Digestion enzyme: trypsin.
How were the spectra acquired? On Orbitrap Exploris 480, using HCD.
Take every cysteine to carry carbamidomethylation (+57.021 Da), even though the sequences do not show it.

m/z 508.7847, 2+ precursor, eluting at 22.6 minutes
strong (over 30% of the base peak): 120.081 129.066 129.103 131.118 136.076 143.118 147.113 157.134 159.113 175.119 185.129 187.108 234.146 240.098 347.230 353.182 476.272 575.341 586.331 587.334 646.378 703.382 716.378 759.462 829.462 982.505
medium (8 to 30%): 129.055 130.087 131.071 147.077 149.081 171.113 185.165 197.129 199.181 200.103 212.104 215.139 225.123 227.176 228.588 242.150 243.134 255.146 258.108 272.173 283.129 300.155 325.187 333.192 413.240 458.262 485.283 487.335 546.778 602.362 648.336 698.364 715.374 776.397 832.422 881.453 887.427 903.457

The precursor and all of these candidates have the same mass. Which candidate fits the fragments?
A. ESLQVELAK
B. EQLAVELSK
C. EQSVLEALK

B
Matched ions (b and y): 1 for A, 8 for B and 3 for C.

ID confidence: high
Annotation:
- 646.378: y6
- 759.462: y7
- 240.098: b2-H2O
- 575.341: y5
- 147.113: y1
- 476.272: y4
- 353.182: b3-H2O
- 129.103: y1-H2O
- 234.146: y2
- 347.230: y3
- 130.087: y1-NH3
- 258.108: b2
- 458.262: y4-H2O
- 413.240: int. LAVE
- 300.155: int. AVE